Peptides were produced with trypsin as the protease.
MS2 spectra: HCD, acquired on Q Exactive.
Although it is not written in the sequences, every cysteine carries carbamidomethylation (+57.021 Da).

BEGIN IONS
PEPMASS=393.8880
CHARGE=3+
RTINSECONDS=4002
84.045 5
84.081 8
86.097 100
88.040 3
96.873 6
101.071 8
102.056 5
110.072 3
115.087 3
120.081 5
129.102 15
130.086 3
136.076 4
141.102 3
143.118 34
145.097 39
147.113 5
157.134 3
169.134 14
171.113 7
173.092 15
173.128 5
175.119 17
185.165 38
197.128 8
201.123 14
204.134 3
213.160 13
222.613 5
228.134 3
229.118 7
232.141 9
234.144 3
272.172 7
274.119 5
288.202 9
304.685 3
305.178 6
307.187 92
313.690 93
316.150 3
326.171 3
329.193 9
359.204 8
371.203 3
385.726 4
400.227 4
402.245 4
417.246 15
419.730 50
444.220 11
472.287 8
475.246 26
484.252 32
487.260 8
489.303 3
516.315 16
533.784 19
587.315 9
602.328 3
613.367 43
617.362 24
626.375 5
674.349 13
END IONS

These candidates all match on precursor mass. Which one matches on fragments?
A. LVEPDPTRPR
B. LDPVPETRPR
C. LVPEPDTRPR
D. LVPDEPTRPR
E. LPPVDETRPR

Option: A; peptide: LVEPDPTRPR. Looking at matched b and y ions, we get 9 for A, 5 for B, 6 for C, 7 for D and 3 for E.

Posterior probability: 99%
Marked peaks:
84.045  imm E-H2O
86.097  imm L/I
88.040  imm D
102.056  imm E
175.119  y1+
185.165  a2+
201.123  int(VE-CO)
213.160  b2+
229.118  int(VE)
272.172  y2+
304.685  y5-H2O++
305.178  y5-NH3++
313.690  y5++
326.171  int(VEP)
371.203  y6++
419.730  y7++
475.246  y8-H2O++
484.252  y8++
533.784  y9++
626.375  y5+